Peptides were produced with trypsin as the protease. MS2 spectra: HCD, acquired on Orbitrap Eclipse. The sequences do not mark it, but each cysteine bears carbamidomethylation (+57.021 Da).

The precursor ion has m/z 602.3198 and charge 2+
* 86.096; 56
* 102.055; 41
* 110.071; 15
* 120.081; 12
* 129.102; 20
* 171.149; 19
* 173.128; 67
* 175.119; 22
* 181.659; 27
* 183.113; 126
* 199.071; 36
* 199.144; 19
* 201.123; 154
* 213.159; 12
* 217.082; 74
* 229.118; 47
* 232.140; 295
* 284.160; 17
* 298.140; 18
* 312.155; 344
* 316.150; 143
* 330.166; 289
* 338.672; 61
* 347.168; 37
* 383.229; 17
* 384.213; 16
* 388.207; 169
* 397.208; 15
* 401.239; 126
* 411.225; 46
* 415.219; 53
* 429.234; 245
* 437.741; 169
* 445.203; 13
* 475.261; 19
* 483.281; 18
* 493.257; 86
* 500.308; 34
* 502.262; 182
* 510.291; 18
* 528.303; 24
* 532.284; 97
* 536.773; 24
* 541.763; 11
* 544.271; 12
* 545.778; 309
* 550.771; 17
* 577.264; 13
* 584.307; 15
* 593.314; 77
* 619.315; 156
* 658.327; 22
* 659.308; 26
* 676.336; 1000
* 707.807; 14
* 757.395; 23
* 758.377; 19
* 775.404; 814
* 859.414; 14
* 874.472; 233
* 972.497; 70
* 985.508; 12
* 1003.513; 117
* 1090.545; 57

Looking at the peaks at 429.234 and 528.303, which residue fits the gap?
Subtraction gives 99.069, which matches the residue mass of valine (V) (99.068).

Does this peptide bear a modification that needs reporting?
No.

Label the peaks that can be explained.
Imm-L/I = 86.096, Imm-E = 102.055, int VV-CO = 171.149, a2 = 173.128, y1 = 175.119, b2-H2O = 183.113, int SE-H2O = 199.071, int VV = 199.144, b2 = 201.123, int SE = 217.082, int EV = 229.118, y2 = 232.140, int SEV-H2O = 298.140, b3-H2O = 312.155, int SEV = 316.150, b3 = 330.166, y7++ = 338.672, y3 = 347.168, y8++ = 388.207, a4 = 401.239, b4-H2O = 411.225, int SEVV = 415.219, b4 = 429.234, y9++ = 437.741, y4 = 475.261, y10-H2O++ = 493.257, a5 = 500.308, y10++ = 502.262, b5-H2O = 510.291, b5 = 528.303, y5 = 532.284, y11-H2O++ = 536.773, y11++ = 545.778, p-H2O++ = 593.314, y6 = 619.315, y7-H2O = 658.327, y7-NH3 = 659.308, y7 = 676.336, y8-H2O = 757.395, y8-NH3 = 758.377, y8 = 775.404, y9 = 874.472, b10 = 972.497, y10-H2O = 985.508, y10 = 1003.513, y11 = 1090.545

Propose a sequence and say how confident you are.
LSEVVGSGKDGR [almost certain, 99%]

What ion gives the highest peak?
That peak, m/z 676.336, is y7: the last 7 residues (GSGKDGR), charge 1+.

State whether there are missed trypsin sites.
Missed cleavage count: 1; located after K9.

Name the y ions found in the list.
y1, y2, y3, y4, y5, y6, y7, y8, y9, y10 and y11.